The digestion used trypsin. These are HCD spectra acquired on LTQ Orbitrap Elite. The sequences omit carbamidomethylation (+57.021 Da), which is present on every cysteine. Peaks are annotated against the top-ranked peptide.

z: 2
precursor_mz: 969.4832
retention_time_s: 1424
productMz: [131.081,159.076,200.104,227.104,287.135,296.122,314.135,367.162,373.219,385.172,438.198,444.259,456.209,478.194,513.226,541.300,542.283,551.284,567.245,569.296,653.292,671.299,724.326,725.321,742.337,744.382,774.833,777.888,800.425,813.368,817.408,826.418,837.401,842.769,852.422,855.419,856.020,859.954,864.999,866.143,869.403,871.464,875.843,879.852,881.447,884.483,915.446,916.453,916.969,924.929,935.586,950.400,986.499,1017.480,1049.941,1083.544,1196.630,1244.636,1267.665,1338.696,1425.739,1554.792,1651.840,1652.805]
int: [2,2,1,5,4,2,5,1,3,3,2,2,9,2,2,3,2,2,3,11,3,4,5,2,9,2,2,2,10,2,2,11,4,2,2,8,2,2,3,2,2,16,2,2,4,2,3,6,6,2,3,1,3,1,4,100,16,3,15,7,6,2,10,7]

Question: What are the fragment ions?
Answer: 373.219 (y3), 444.259 (y4), 800.425 (y8), 871.464 (y9), 986.499 (y10), 1083.544 (y11), 542.283 (y11(2+)), 1196.630 (y12), 1267.665 (y13), 1338.696 (y14), 1425.739 (y15), 1554.792 (y16), 777.888 (y16(2+)), 1651.840 (y17), 826.418 (y17(2+)), 159.076 (b2), 287.135 (b3), 513.226 (b5), 671.299 (b7), 742.337 (b8), 855.419 (b9), 817.408 (y17-H2O(2+)), 881.447 (y18-H2O(2+)), 916.969 (y19-H2O(2+)), 367.162 (b4-NH3), 653.292 (b7-H2O), 724.326 (b8-H2O), 725.321 (b8-NH3), 837.401 (b9-H2O), 131.081 (a2), 200.104 (AQ internal), 227.104 (PE internal), 296.122 (PES-H2O internal), 314.135 (PES internal), 385.172 (PESA internal), 456.209 (PESAA internal), 569.296 (PESAAL internal)

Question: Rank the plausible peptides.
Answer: SAQPESAALPDAPASTAPTR
P(correct): 99%

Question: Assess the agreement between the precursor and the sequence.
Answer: theoretical_mz=969.4818; error=+1.5 ppm.

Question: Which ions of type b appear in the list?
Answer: b2, b3, b5, b7, b8 and b9.

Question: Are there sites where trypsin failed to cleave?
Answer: No site was missed.